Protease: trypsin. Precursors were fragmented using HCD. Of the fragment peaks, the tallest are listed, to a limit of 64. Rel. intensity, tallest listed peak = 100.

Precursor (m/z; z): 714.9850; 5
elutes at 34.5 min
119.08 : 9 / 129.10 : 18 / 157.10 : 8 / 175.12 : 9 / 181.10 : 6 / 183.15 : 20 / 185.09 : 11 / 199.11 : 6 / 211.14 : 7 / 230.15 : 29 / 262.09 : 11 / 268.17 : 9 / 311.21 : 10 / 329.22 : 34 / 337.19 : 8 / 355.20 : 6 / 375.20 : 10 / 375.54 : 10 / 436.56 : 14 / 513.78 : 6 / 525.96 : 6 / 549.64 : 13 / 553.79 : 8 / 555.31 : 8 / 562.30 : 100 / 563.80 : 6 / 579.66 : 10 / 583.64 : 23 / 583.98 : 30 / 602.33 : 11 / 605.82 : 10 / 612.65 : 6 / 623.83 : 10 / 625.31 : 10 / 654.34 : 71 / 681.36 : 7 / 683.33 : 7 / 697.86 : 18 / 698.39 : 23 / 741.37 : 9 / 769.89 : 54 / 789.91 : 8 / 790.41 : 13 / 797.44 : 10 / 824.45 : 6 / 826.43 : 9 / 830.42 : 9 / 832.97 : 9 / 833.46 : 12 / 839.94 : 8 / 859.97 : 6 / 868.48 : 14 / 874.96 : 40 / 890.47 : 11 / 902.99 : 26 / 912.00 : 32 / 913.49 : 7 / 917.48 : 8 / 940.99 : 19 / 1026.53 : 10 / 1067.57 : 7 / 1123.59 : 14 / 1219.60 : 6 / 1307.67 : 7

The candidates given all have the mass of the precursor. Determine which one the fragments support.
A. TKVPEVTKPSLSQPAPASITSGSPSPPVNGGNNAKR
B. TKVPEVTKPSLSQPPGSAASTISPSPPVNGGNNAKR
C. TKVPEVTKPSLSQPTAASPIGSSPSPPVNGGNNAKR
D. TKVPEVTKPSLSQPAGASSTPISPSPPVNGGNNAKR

Best fit: C
Matching the b and y ions to the spectrum gives 18 for A, 19 for B, 27 for C and 17 for D.

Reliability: 99%
Ion assignments:
mz,ion
175.12,y1
602.33,y5
830.42,y8
1026.53,y10
513.78,y10^2
1123.59,y11
562.30,y11^2
375.20,y11^3
605.82,y12^2
1307.67,y13
654.34,y13^2
436.56,y13^3
697.86,y14^2
741.37,y15^2
769.89,y16^2
826.43,y17^2
874.96,y18^2
583.64,y18^3
612.65,y19^3
230.15,b2
329.22,b3
555.31,b5
698.39,b13^2
797.44,b15^2
832.97,b16^2
868.48,b17^2
912.00,b18^2
553.79,y11-NH3^2
311.21,b3-H2O
824.45,b16-NH3^2
859.97,b17-NH3^2
902.99,b18-H2O^2
157.10,internal PS-CO
181.10,internal PT-H2O
183.15,internal PI-CO
185.09,internal PS
199.11,internal PT
211.14,internal PI
268.17,internal PIG
355.20,internal SPIG
375.54,y11^3 isotope
583.98,y18^3 isotope
833.46,b16^2 isotope